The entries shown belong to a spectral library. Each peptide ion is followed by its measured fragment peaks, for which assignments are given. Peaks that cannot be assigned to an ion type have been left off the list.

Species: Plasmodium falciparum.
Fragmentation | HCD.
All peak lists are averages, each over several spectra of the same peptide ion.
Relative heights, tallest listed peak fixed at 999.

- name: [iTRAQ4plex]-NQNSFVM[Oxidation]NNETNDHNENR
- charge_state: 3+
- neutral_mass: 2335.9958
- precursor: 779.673
110.072 792 immonium H
145.109 294 cleaved tag
175.120 333 y1+
184.072 187 int NS-H2O
202.083 170 int NS
216.098 100 int TN
229.094 417 int NN
230.078 125 int ND
259.153 393 b1+
289.163 518 y2+
335.158 178 y5++
387.211 184 b2+
500.219 108 y8++
532.249 368 y4+
570.277 551 b4-H2O+
669.309 999 y5+
717.347 423 b5-H2O+
735.358 762 b5+
784.338 211 y6+
834.426 506 b6+
898.381 273 y7+
999.426 306 y8+
//
Posterior probability: 99%

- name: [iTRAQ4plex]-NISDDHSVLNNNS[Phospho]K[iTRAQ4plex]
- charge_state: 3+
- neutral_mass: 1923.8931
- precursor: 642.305
110.072 742 immonium H
145.108 197 cleaved tag
200.140 61 int LN-CO
225.100 69 int HS
228.135 63 int LN
229.094 109 int NN
253.095 95 int DH
259.154 193 b1+
291.216 486 y1+
340.127 50 int DHS
360.238 260 y2-H3PO4+
372.239 92 b2+
404.692 63 b6-H2O++
413.697 679 b6++
439.201 70 int DHSV
448.208 983 b7-H2O++
457.213 999 b7++
474.282 235 y3-H3PO4+
497.742 330 b8-H2O++
506.748 166 b8++
563.291 65 b9++
574.299 245 b4+
588.326 184 y4-H3PO4+
609.651 92 prec-H3PO4+++
689.327 661 b5+
702.370 363 y5-H3PO4+
815.455 322 y6-H3PO4+
913.427 61 b7+
914.522 94 y7-H3PO4+
1001.557 75 y8-H3PO4+
//
Posterior probability: 99%